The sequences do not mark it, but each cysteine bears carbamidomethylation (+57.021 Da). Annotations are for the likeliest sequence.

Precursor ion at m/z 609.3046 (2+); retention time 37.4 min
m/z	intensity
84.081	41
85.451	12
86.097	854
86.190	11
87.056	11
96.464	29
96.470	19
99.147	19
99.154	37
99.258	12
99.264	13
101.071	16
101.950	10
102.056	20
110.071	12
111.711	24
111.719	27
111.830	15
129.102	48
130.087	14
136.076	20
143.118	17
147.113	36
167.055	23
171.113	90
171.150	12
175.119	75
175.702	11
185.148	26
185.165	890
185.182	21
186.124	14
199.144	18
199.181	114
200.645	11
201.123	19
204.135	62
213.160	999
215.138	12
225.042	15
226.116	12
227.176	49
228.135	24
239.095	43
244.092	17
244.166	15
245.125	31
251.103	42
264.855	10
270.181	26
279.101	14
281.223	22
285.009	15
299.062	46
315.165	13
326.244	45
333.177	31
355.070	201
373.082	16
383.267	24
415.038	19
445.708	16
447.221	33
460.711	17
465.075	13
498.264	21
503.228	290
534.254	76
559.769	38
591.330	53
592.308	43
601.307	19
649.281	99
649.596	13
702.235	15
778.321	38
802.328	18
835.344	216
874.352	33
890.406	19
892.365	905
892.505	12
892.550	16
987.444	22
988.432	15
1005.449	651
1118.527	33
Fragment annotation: 147.113 = y1, 204.135 = y2, 333.177 = y3, 447.221 = y4, 534.254 = y5, 649.281 = y6, 778.321 = y7, 835.344 = y8, 892.365 = y9, 1005.449 = y10, 503.228 = y10++, 1118.527 = y11, 559.769 = y11++, 213.160 = b2, 326.244 = b3, 383.267 = b4, 129.102 = y1-H2O, 130.087 = y1-NH3, 186.124 = y2-H2O, 315.165 = y3-H2O, 874.352 = y9-H2O, 987.444 = y10-H2O, 988.432 = y10-NH3, 185.165 = a2, 143.118 = internal-IG-CO, 171.113 = internal-IG, 199.181 = internal-LI-CO, 227.176 = internal-LI, 228.135 = internal-IGG, 244.092 = internal-NE, 84.081 = imm K-NH3, 86.097 = imm L/I, 87.056 = imm N, 102.056 = imm E
Peptide call: VLIGGEDSNEGK (99%)
Formula: C50H84N14O21
Share of listed intensity explained: 82%
Bond coverage: 11 of 11
Protein: UDP-glucose 6-dehydrogenase (WBGene00104188, A0A2A6CGW9)

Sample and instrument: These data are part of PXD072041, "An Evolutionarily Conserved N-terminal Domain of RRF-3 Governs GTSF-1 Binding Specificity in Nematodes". Species listed for the study: Caenorhabditis briggsae and Pristionchus pacificus. Conditions of this sample: material: whole animals (gravid adults); genotype: wild type; treatment: IgG control (rabbit IgG); time: adult; extract: immunoprecipitation. The protease here was trypsin. Tandem mass spectra were obtained on Q Exactive Plus by means of HCD fragmentation.